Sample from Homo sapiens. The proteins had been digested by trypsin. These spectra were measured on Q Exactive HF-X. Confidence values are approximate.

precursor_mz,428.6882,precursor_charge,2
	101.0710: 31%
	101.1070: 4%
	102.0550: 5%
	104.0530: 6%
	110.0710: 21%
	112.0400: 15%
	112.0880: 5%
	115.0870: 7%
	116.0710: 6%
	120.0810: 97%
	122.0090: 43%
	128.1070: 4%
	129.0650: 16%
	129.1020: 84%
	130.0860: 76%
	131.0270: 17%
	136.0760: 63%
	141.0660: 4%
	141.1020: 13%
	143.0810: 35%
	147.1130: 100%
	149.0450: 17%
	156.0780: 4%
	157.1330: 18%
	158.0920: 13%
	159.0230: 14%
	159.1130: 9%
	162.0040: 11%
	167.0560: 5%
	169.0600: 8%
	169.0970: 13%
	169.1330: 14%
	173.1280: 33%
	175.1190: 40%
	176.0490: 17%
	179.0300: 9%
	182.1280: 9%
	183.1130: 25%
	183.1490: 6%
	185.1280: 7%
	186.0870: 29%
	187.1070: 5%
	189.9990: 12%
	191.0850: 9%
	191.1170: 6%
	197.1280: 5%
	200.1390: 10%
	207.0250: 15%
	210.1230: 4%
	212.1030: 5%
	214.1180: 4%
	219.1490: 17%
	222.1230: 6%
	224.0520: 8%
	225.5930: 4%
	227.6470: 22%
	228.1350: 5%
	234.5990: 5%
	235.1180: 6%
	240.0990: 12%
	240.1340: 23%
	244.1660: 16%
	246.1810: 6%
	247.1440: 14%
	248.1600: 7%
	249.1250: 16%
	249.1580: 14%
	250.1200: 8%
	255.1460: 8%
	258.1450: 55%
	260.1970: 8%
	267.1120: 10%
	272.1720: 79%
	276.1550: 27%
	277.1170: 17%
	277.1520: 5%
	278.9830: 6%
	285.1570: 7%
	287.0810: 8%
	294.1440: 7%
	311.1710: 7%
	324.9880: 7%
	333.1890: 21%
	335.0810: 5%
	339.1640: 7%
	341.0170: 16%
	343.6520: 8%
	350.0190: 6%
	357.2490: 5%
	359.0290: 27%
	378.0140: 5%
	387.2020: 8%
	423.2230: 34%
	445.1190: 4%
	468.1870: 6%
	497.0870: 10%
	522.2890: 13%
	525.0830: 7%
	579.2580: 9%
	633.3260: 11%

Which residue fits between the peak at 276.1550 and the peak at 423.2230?
Delta = 147.0680; match: phenylalanine (F) (residue mass 147.0684).

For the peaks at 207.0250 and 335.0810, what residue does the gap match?
gap=128.0560; residue=glutamine (Q); residue mass=128.0586

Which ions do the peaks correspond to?
147.1130: y1
276.1550: y2
423.2230: y3
522.2890: y4
207.0250: b2
335.0810: b3
129.1020: y1-H2O
130.0860: y1-NH3
258.1450: y2-H2O
633.3260: y5-NH3
122.0090: a1
179.0300: a2
285.1570: int. GQV
101.0710: Imm-Q
101.1070: Imm-K
102.0550: Imm-E
120.0810: Imm-F

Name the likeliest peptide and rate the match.
  C(+45.99)GQVFEK	good